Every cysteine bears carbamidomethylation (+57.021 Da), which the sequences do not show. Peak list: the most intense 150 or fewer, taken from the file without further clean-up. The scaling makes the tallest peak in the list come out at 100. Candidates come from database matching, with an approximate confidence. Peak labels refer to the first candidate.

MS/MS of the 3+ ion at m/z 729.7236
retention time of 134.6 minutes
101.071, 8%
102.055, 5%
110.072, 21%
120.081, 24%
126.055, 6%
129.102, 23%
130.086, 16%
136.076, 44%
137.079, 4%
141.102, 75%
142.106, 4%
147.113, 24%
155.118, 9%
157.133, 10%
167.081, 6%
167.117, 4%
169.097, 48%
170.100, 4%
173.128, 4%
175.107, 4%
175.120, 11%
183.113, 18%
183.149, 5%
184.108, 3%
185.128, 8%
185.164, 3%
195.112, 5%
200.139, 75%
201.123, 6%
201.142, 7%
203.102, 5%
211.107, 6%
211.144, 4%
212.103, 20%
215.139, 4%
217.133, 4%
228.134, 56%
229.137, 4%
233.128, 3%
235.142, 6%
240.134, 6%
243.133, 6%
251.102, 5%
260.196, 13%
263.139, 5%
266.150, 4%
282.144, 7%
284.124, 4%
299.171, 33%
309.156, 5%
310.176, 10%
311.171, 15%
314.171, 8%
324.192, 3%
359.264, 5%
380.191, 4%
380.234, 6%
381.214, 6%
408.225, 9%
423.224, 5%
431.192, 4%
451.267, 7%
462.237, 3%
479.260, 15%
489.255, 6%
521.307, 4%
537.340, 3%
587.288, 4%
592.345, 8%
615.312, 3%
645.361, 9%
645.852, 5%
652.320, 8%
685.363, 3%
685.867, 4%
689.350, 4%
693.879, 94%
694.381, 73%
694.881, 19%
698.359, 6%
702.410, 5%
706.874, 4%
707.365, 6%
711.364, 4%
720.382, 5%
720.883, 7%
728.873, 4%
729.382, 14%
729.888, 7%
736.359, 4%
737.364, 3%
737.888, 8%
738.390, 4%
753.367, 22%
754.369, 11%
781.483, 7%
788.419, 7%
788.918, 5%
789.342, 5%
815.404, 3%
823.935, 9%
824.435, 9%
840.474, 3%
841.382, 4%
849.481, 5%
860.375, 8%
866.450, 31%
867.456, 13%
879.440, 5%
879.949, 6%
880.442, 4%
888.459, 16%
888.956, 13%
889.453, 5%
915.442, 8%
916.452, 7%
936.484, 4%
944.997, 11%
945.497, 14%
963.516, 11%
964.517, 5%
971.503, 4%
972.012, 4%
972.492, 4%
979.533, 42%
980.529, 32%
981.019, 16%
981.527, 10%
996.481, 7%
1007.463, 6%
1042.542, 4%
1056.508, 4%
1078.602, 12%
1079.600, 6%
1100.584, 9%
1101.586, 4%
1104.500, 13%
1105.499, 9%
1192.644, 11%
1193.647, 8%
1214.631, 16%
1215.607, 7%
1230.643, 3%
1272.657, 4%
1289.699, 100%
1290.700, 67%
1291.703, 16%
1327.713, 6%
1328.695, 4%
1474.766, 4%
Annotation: [(200.14, "a2"), (228.13, "b2"), (299.17, "b3"), (147.11, "y1"), (120.08, "imm. F"), (129.10, "y1-H2O"), (110.07, "imm. H"), (1214.63, "y10"), (130.09, "y1-NH3"), (888.46, "y15(2+)"), (945.50, "y16(2+) isotope"), (888.96, "y15(2+) isotope"), (260.20, "y2"), (963.52, "y8"), (945.00, "y16(2+)"), (824.44, "y14(2+) isotope"), (1100.58, "y9"), (823.94, "y14(2+)"), (737.89, "y12(2+)"), (101.07, "imm. Q"), (314.17, "int(AIE)"), (788.42, "y13(2+)"), (282.14, "b3-NH3"), (201.14, "a2 isotope"), (211.11, "b2-NH3"), (1327.71, "y11"), (849.48, "y7"), (359.26, "y3"), (889.45, "y15(2+) 2nd isotope"), (788.92, "y13(2+) isotope"), (102.06, "imm. E"), (964.52, "y8 isotope"), (702.41, "y6"), (1101.59, "y9 isotope"), (738.39, "y12(2+) isotope"), (1474.77, "y12"), (972.01, "y17-H2O(2+) isotope"), (936.48, "y16-NH3(2+)"), (229.14, "b2 isotope"), (971.50, "y17-H2O(2+)")]
Peptide call: NLAIEATFINHNFSQQVLK [0.99]
Modified residues: none
Chemical formula: C99H155N27O29
Explained intensity: 29%
Backbone bonds with an ion: 15 of 18
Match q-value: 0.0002
Order not fixed by the main ion series: N1-L2, S14-Q16

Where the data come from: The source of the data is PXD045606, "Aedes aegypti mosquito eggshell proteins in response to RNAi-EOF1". Sample from Aedes aegypti aegypti. Sample details: material: eggshell from mature ovarian follicles; extract: 6 M guanidine hydrochloride extraction, gel band; time: 4 days after blood meal. The proteins had been digested by trypsin. Instrument = Q Exactive Plus.